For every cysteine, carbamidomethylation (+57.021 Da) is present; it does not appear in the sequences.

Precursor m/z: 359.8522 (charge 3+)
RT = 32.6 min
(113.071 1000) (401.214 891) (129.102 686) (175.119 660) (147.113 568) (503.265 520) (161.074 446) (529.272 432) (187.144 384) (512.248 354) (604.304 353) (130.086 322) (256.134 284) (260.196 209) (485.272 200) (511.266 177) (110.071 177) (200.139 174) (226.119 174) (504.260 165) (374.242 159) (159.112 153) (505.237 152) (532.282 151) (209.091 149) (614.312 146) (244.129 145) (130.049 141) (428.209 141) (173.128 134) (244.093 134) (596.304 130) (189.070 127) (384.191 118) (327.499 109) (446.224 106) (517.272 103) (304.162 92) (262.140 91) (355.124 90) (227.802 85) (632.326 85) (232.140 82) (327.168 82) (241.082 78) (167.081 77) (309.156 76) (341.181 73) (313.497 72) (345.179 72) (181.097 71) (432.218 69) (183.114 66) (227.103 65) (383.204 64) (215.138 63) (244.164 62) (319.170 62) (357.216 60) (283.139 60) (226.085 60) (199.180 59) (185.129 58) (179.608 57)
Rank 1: DKTTEENIK
ID confidence: 99%
Modified residues: none | Chemical formula: C44H76N12O19 | Mass error: -0.2 ppm | Intensity explained: 26% | Bond coverage: 6 of 8 | From protein: Hsc70-interacting protein (St13, Q99L47) | Taxon: Mus musculus | Order not shown by the fragments: D1-K2
Labelled peaks: y1-H2O 129.102, y1-NH3 130.086, y1 147.113, b2-H2O 226.119, b2-NH3 227.103, b2 244.129, y2 260.196, b3-H2O 327.168, b3 345.179, y3-NH3 357.216, y3 374.242, b4-H2O 428.209, b4 446.224, y4-H2O 485.272, y5-H2O 614.312, y5 632.326

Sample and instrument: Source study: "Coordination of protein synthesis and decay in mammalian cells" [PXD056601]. The sample originates from Mus musculus. Proteolysis: trypsin. Which instrument and fragmentation? Orbitrap Exploris 480 and HCD.